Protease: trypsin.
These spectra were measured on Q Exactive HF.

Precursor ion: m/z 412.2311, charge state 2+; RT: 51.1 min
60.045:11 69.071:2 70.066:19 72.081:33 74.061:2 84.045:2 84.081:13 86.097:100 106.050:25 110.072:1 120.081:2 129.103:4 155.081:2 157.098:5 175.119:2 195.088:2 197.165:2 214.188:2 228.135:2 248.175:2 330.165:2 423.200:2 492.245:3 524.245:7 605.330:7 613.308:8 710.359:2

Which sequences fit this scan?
{"KFTDLIS": "95%"}

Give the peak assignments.
imm L/I	86.10
y1	106.05
imm K-NH3	84.08
imm S	60.05
b5	605.33
b4	492.25
imm F	120.08
TDL internal	330.17
imm T	74.06
a2	248.18

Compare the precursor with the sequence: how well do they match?
Computed m/z 412.2316, giving -1.3 ppm error.

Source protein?
DsbA family protein (NMQ05_14485, A0ACD4B497, Microbacterium maritypicum), residues 216 to 222; it is shared, with other genes numbering 2.

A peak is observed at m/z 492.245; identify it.
The ion b4 gives the peak at m/z 492.245; it corresponds to the first 4 residues (KFTD), charge 1+.